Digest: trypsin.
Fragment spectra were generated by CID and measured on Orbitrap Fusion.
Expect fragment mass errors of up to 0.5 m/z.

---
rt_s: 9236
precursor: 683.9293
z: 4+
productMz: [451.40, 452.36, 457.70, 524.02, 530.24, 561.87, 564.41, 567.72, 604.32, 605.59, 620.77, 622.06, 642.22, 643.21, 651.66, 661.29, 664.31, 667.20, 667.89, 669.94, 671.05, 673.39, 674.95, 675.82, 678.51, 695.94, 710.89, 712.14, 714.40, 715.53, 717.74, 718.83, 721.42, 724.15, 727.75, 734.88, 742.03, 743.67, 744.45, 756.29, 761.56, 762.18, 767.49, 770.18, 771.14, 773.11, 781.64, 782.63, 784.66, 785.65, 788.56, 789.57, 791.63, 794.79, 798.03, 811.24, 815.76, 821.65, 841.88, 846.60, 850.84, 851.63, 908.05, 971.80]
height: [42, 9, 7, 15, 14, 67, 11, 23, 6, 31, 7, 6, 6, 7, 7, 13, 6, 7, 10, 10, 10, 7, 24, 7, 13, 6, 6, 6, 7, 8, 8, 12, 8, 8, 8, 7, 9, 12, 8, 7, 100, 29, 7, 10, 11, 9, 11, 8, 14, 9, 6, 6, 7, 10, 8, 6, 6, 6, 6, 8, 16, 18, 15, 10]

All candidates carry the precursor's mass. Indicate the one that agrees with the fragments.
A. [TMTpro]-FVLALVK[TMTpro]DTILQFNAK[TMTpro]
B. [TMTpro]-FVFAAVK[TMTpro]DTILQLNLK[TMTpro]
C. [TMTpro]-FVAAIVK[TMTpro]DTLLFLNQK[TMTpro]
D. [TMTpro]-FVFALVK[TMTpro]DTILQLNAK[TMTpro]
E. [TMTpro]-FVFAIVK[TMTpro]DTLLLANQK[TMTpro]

B, that is, [TMTpro]-FVFAAVK[TMTpro]DTILQLNLK[TMTpro].

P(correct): 98%
Fragment matches: 451.40 y1 | 564.41 y2 | 678.51 y3 | 791.63 y4 | 761.56 y15 3+ | 794.79 b9 2+ | 908.05 b11 2+ | 971.80 b12 2+